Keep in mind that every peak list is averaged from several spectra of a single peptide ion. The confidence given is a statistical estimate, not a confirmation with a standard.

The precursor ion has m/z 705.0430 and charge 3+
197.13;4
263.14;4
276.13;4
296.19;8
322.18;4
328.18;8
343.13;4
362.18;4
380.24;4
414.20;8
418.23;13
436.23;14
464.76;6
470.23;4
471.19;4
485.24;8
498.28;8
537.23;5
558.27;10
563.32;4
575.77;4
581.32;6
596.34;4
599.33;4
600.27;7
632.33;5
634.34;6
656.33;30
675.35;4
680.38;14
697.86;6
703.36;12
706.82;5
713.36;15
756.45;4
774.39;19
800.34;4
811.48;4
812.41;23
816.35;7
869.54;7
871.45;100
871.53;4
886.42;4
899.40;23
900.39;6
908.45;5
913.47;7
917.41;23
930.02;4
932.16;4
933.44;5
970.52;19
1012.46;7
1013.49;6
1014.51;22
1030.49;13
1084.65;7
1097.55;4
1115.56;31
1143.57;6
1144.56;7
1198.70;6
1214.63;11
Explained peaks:
871.45  y9
1115.56  a10
656.33  b6
917.41  b8
899.40  b8-H2O
970.52  y10
774.39  y8
436.23  y9(2+)
418.23  y4
1030.49  b9
703.36  y7
816.35  b7
1144.56  b10 13C
1012.46  b9-H2O
1143.57  b10
900.39  b8-H2O 13C
632.33  y6
908.45  y17(2+)
197.13  b2
Likeliest peptide: PVTC(cam)VVC(cam)TLLVPAAVDAATR (confident, 99%)
Modifications: carbamidomethylation on C4 and carbamidomethylation on C7 | Formula: C91H157N25O28S2 | Monoisotopic mass: 2112.1071 Da | Explained intensity: 54% | Stretches of unproven order: P1-V2, C4-V6, V15-D16, A17-R20

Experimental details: Sample organism: Zea mays. Peptides were fragmented with CID.